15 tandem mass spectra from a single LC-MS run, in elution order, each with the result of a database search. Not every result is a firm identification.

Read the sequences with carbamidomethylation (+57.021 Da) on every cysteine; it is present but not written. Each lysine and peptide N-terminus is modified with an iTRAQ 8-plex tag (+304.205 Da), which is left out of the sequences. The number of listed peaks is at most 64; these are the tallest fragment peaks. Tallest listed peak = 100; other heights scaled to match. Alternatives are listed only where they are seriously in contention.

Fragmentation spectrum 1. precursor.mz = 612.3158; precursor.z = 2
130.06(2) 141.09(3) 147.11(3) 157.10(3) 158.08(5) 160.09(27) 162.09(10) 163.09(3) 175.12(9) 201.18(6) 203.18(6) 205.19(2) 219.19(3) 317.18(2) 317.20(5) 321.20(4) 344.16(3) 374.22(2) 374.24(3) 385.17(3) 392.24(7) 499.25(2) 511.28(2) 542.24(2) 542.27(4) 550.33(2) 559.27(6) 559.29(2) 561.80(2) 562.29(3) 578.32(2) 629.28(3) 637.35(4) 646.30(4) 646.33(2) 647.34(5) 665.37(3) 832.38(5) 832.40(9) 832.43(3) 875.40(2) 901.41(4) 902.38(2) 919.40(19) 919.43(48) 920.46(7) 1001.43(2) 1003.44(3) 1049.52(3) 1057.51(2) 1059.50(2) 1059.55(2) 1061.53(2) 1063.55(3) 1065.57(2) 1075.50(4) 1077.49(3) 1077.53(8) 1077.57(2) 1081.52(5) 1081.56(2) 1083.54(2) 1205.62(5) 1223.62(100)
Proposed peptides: {"SWSPTGER": "90%"}
Matched intensity: 14% | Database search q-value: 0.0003 | Species: Mus musculus
Annotated peaks:
y1+	175.12
y3-NH3+	344.16
b1+	392.24
y5-NH3+	542.27
a2+	550.33
y5+	559.29
b2+	578.32
y6-NH3+	629.28
a3+	637.35
y6+	646.30
b3-H2O+	647.34
b3+	665.37
y7+	832.40
b7+	1049.52

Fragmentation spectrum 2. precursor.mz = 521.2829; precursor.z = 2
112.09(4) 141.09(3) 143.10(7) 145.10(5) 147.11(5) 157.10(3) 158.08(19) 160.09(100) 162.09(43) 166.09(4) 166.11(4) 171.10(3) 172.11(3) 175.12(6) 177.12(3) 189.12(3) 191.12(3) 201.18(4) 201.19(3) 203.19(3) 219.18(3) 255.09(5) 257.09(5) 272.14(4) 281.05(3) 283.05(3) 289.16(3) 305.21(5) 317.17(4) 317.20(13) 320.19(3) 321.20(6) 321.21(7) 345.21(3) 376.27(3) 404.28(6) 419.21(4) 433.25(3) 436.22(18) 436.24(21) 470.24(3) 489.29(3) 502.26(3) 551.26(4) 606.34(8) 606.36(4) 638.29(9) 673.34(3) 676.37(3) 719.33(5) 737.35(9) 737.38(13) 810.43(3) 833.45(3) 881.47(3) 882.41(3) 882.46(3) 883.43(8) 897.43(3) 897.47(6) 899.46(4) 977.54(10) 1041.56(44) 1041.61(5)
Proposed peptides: {"VSDFGGR": "90%"}
Matched intensity: 23% | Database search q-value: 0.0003 | Species: Mus musculus
Annotated peaks:
R-NH3 immonium	112.09
y1+	175.12
y3-NH3+	272.14
y3+	289.16
b1+	404.28
y4-NH3+	419.21
y4+	436.24
y5+	551.26
b3+	606.34
y6+	638.29
b5+	810.43
precursor+	1041.56

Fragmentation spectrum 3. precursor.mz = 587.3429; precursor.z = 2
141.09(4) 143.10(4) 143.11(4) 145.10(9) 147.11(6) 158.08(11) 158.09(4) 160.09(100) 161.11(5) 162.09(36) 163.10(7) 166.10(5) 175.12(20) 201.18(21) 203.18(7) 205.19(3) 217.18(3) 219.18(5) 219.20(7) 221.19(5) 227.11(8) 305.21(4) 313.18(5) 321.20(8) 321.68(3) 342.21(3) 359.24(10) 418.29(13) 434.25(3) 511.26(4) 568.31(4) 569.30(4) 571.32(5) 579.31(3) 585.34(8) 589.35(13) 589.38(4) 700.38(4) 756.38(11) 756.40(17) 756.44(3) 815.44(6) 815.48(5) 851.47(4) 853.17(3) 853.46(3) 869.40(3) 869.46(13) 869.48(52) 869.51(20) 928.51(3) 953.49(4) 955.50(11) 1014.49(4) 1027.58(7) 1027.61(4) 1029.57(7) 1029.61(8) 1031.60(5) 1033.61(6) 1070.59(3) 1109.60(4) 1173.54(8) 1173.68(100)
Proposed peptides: {"LGNPEIAR": "90%"}
Matched intensity: 29% | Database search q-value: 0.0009 | Species: Mus musculus
Annotated peaks:
y1-NH3+	158.09
y1+	175.12
intact tag	305.21
y3-NH3+	342.21
y3+	359.24
b1+	418.29
y5-NH3+	568.31
y5+	585.34
b3+	589.35
y7+	756.40
b5+	815.44
precursor+	1173.68

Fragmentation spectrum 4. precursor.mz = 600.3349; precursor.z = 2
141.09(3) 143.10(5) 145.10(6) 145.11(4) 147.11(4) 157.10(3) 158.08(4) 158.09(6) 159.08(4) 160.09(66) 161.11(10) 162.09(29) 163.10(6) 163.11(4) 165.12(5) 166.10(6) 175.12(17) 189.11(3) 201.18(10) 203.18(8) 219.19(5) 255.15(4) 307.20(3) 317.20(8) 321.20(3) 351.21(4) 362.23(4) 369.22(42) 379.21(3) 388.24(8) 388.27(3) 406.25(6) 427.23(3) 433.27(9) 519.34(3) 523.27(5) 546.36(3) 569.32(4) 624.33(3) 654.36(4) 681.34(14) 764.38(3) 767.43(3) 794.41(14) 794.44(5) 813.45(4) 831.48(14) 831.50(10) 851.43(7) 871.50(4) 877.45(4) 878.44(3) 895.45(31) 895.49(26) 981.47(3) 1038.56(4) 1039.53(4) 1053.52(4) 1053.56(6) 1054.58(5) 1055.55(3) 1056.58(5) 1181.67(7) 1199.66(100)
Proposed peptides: {"TLGTGSFGR": "90%"}
Matched intensity: 27% | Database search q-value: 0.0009
Annotated peaks:
y1-NH3+	158.09
y1+	175.12
y3+	379.21
b1+	406.25
b2+	519.34
y5+	523.27
y7+	681.34
y8+	794.41
precursor+	1199.66

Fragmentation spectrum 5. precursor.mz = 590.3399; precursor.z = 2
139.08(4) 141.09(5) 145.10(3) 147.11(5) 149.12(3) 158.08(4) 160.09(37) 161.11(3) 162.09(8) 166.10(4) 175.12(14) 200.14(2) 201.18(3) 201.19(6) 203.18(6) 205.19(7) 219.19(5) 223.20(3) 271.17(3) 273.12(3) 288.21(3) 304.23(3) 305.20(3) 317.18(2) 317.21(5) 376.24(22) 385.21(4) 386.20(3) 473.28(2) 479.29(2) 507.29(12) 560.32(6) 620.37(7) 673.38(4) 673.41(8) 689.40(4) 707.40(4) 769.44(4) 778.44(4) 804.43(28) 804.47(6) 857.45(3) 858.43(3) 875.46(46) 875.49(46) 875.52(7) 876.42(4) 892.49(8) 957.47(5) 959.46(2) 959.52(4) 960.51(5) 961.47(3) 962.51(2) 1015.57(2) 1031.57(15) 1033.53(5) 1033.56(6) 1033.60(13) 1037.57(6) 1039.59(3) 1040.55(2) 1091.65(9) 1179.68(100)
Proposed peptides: {"AMLSANIR": "99%"}
Matched intensity: 50% | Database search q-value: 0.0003
Annotated peaks:
y1+	175.12
y2-NH3+	271.17
internal SAN	273.12
y2+	288.21
b1+	376.24
y3-NH3+	385.21
internal LSAN	386.20
y4+	473.28
a2+	479.29
b2+	507.29
y5+	560.32
b3+	620.37
y6+	673.41
b4-H2O+	689.40
b4+	707.40
b5+	778.44
y7+	804.43
b6-NH3+	875.46
b6+	892.49
precursor+	1179.68

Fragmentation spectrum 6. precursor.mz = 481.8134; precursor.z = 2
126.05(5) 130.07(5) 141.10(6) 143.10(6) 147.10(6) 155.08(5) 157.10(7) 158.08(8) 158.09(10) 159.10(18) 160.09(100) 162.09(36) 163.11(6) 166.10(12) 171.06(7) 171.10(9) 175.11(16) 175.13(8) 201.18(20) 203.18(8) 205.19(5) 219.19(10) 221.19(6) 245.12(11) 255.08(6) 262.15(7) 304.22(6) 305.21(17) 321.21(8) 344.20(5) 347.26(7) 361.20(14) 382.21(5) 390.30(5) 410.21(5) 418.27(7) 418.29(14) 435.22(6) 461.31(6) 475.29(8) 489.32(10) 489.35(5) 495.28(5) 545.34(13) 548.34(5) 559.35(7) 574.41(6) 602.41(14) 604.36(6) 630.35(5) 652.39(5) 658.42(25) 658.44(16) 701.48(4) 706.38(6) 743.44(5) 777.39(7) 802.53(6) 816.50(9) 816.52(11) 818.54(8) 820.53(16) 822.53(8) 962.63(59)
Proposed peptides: {"LLAAIAS": "50%", "LLAALAS": "15%"}
Annotated peaks for the first candidate:
y4+	361.20
a1+	390.30
b1+	418.29
b3+	602.41

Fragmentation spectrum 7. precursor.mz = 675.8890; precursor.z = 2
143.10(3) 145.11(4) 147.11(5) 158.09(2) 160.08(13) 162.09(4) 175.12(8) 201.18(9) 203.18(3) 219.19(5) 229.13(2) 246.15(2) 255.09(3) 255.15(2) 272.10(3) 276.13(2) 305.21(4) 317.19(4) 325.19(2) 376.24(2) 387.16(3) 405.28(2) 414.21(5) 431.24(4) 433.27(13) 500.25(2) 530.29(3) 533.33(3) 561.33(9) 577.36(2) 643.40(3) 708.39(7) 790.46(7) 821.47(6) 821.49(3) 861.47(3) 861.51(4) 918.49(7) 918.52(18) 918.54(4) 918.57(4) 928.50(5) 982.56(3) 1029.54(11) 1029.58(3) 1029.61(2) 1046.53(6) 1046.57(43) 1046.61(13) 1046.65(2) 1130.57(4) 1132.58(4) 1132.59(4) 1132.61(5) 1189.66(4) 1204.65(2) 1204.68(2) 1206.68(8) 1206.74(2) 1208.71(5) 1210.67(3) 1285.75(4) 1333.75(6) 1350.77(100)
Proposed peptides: {"QGAFLVNAAR": "99%"}
Matched intensity: 45% | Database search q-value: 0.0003 | Species: Mus musculus
Annotated peaks:
y1-NH3+	158.09
y1+	175.12
y2-NH3+	229.13
intact tag	305.21
y3+	317.19
a1+	405.28
y4-NH3+	414.21
y4+	431.24
b1+	433.27
a3+	533.33
b3+	561.33
b4+	708.39
y7+	790.46
b5+	821.49
y8+	861.51
y9+	918.52
precursor+	1350.77

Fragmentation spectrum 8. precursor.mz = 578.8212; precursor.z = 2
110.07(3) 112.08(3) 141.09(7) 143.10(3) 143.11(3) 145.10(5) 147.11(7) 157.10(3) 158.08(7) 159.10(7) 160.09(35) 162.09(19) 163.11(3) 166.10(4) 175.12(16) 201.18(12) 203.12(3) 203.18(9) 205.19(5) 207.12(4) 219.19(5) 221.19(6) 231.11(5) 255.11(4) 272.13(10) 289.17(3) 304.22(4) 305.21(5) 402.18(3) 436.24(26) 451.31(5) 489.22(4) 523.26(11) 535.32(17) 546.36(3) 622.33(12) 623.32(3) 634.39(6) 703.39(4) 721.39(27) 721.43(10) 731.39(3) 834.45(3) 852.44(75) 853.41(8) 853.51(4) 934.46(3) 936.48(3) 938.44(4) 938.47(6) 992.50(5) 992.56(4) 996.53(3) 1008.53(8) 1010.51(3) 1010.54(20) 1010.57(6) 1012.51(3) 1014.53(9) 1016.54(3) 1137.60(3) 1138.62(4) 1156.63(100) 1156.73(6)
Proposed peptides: {"MVVSFNR": "99%"}
Matched intensity: 23% | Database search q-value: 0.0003
Annotated peaks:
y1+	175.12
y2-NH3+	272.13
y2+	289.17
b1+	436.24
y4+	523.26
b2+	535.32
y5+	622.33
b3+	634.39
y6-H2O+	703.39
y6+	721.39
b4+	721.43

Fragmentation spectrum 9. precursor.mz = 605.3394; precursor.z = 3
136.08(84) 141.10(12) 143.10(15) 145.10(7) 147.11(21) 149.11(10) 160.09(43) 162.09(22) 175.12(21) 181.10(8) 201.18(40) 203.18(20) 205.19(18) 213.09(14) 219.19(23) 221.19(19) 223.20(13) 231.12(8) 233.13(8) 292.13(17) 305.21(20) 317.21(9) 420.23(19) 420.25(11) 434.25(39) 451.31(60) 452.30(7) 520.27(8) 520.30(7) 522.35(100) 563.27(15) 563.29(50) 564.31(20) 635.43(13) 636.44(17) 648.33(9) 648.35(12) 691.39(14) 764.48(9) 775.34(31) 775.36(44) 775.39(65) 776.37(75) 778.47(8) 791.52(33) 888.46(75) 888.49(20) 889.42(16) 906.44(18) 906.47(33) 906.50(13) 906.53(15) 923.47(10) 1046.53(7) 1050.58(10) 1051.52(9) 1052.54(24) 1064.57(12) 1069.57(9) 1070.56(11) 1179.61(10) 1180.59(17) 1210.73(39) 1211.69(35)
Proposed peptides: {"EEPDIYQIAK": "99%"}
Matched intensity: 34% | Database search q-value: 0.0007 | Species: Mus musculus
Annotated peaks:
Y immonium	136.08
intact tag	305.21
b1+	434.25
y1+	451.31
y2+	522.35
b2+	563.29
y3+	635.43
b4+	775.39
b5+	888.46
b6+	1051.52

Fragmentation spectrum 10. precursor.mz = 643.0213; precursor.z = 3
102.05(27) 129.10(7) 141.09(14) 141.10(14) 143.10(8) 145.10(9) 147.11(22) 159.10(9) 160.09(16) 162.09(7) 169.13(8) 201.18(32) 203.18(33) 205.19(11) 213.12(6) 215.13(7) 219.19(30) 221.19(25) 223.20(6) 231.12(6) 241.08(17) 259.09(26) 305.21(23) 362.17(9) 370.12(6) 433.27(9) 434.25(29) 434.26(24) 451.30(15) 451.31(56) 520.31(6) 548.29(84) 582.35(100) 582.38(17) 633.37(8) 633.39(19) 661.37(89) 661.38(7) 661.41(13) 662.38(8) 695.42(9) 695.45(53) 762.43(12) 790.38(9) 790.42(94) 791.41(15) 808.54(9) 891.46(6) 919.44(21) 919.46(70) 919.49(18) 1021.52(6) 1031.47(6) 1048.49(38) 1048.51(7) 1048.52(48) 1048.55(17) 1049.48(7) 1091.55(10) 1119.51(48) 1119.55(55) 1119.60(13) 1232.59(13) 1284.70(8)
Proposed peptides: {"ENLEEEAIIMK": "99%"}
Matched intensity: 46% | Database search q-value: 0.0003 | Species: Mus musculus
Annotated peaks:
E immonium	102.05
internal EE	259.09
b1+	434.26
y1+	451.31
a2+	520.31
b2+	548.29
y2+	582.35
a3+	633.39
b3+	661.38
y3+	695.45
a4+	762.43
b4+	790.42
y4+	808.54
a5+	891.46
b5+	919.46
b6-NH3+	1031.47
b6+	1048.51
a7+	1091.55
b7+	1119.55

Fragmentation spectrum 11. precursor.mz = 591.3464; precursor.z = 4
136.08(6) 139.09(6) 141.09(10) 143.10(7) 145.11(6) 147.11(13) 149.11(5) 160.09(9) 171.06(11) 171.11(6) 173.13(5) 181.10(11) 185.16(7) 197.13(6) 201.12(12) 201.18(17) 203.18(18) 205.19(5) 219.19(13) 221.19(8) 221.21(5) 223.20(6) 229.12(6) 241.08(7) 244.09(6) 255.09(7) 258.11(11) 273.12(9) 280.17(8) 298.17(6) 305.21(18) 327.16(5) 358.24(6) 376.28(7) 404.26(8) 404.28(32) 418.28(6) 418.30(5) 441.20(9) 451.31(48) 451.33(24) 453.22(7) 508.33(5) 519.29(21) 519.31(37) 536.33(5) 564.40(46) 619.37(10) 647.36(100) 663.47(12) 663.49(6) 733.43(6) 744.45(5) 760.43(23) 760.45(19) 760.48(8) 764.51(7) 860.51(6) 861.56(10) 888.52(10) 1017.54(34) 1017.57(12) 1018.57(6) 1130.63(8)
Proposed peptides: {"VDQIQEIVTGNPTVIK": "99%"}
Matched intensity: 55% | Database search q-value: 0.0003 | Species: Mus musculus
Annotated peaks:
internal VT-CO	173.13
internal VT	201.12
internal QE	258.11
internal TGN	273.12
internal PTV-H2O	280.17
internal PTV	298.17
intact tag	305.21
a1+	376.28
b1+	404.28
y1+	451.31
b2+	519.31
y2+	564.40
a3+	619.37
b3+	647.36
y3+	663.47
b4+	760.45
y4+	764.51
a5+	860.51
y5+	861.56
b5+	888.52
b6+	1017.54
b7+	1130.63

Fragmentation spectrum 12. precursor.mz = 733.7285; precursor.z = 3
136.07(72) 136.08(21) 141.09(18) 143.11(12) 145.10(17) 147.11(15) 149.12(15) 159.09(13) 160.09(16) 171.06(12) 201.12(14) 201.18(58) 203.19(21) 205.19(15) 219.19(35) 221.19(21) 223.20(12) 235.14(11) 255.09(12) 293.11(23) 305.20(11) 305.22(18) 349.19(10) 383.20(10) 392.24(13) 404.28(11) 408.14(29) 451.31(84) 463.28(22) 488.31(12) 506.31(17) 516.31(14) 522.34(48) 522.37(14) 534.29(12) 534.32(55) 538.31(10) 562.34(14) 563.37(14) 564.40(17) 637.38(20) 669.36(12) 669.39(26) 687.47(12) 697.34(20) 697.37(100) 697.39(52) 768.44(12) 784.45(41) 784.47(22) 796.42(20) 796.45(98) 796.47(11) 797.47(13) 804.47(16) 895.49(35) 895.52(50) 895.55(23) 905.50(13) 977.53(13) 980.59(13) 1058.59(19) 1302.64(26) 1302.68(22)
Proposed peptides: {"GTAYVVYEDIFDAK": "99%"}
Matched intensity: 34% | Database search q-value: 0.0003 | Species: Mus musculus
Annotated peaks:
internal YED	408.14
y1+	451.31
b2+	463.28
a3+	506.31
b3-H2O+	516.31
b3+	534.32
y3+	637.38
b4+	697.39
y4+	784.45
b5+	796.45
b6+	895.52
b7+	1058.59
b9+	1302.64

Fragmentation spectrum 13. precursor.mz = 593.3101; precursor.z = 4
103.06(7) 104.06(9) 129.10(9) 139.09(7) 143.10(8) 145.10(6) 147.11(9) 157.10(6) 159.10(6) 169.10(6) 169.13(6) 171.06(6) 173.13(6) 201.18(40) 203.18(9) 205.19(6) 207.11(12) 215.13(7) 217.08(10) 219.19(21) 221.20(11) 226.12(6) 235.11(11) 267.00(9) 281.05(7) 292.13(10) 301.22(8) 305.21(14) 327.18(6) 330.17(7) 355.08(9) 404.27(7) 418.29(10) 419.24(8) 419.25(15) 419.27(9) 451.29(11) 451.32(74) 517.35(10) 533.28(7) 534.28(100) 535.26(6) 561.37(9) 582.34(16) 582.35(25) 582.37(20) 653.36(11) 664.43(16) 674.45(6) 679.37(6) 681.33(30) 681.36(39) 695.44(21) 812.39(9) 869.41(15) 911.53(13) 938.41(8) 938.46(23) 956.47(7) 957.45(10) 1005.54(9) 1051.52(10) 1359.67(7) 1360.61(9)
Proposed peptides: {"NDFMGSLSFGVSELMK": "99%"}
Matched intensity: 39% | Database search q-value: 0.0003 | Species: Mus musculus
Annotated peaks:
internal SFG	292.13
b1+	419.25
y1+	451.32
b2+	534.28
y2+	582.35
a3+	653.36
b3+	681.36
y3+	695.44
b4+	812.39
b5+	869.41
y5+	911.53
b7-H2O+	1051.52

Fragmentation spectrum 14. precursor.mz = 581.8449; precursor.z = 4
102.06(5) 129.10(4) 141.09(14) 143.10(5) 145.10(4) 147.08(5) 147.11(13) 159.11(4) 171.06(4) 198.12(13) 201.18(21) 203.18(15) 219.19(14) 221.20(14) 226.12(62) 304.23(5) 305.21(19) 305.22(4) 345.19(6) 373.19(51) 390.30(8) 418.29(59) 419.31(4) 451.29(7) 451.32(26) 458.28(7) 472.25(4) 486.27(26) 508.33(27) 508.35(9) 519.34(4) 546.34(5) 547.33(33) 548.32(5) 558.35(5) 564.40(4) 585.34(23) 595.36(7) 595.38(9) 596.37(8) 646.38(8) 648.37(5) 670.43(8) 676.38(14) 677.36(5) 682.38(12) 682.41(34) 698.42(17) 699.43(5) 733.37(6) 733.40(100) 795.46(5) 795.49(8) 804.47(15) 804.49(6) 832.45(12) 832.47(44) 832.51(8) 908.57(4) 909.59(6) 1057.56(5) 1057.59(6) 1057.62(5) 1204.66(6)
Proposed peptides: {"IEEGVPQFLVLISSGK": "99%"}
Matched intensity: 65% | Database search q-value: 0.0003 | Species: Mus musculus
Annotated peaks:
E immonium	102.06
internal PQ-CO	198.12
internal PQ	226.12
internal PQF	373.19
a1+	390.30
b1+	418.29
y1+	451.32
internal PQFL	486.27
y2+	508.33
a2+	519.34
b2+	547.33
internal PQFLV	585.34
y3+	595.38
a3+	648.37
b3+	676.38
y4+	682.41
y10++	698.42
b4+	733.40
y5+	795.49
b5+	832.47
y6+	908.57
b7+	1057.59
b8+	1204.66

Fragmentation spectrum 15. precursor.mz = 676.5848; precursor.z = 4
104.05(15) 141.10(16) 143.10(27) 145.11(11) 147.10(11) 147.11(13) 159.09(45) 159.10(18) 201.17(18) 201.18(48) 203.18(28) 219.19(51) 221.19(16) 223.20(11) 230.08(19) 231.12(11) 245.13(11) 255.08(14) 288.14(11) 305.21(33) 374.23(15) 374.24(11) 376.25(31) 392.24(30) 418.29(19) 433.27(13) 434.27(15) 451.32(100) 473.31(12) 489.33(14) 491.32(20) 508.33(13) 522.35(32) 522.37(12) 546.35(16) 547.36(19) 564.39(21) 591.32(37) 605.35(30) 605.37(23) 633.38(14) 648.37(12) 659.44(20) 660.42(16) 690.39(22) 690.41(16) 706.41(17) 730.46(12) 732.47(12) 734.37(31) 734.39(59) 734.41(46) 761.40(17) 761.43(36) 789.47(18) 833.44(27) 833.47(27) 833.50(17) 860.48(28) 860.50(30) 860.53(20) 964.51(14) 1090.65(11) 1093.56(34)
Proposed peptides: {"SVNEVMEWMNNVMNAQAK": "99%"}
Matched intensity: 32% | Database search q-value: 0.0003 | Species: Mus musculus
Annotated peaks:
M immonium	104.05
W immonium	159.09
intact tag	305.21
b1+	392.24
y1+	451.32
b2-H2O+	473.31
b2+	491.32
y2+	522.35
b3+	605.35
y3-NH3+	633.38
b4+	734.39
b5+	833.47
b6+	964.51
b7+	1093.56

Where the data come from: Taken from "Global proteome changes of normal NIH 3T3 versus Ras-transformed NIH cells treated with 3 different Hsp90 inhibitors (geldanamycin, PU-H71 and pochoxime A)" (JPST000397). organism=Mus musculus. Conditions of this sample: material: cultured fibroblast cells; time: 24 h treatment; medium: DMEM with 10% fetal bovine serum; mixed in run: normal NIH-3T3 and Ras-transformed NIH-3T3 cells treated with vehicle (DMSO), geldanamycin, PU-H71 or pochoxime A. Digestion: trypsin. The mass spectrometer was TripleTOF 5600.